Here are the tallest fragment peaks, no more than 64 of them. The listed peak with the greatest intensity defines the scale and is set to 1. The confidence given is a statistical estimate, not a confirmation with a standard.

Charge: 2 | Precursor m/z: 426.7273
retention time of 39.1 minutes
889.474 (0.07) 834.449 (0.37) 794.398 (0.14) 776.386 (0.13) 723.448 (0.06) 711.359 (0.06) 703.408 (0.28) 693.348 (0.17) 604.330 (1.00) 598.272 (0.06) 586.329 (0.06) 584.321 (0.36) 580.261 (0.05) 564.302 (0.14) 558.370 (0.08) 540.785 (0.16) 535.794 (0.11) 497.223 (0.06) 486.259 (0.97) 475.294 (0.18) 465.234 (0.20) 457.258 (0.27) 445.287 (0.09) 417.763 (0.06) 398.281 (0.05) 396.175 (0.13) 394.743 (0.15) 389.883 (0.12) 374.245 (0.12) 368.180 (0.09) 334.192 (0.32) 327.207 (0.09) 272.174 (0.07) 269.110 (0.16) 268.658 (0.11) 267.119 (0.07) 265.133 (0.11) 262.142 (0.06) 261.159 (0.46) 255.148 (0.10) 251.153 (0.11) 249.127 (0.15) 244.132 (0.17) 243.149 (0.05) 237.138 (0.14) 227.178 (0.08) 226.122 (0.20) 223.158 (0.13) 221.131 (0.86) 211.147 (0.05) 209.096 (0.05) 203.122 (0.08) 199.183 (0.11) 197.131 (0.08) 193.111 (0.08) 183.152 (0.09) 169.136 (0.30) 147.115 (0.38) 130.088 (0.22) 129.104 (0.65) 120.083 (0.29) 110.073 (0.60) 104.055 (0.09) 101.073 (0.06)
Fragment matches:
mz,ion
272.17,y2
457.26,y4
604.33,y5
249.13,b2
255.15,y2-NH3
221.13,a2
120.08,imm F
Top candidate: TFFGQPR
Conf.: 0.90
Modifications: none
Formula: C40H57N11O10
Matched intensity: 22%
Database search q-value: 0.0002
Residues whose order the peaks leave open: T1-F2, G4-Q5, P6-R7

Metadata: Experimental condition: material: bacterial cells; medium: meat simulation medium; time: exponential growth phase. The digest was prepared with trypsin. Peptides were fragmented with HCD and the spectra were recorded on Q Exactive HF-X.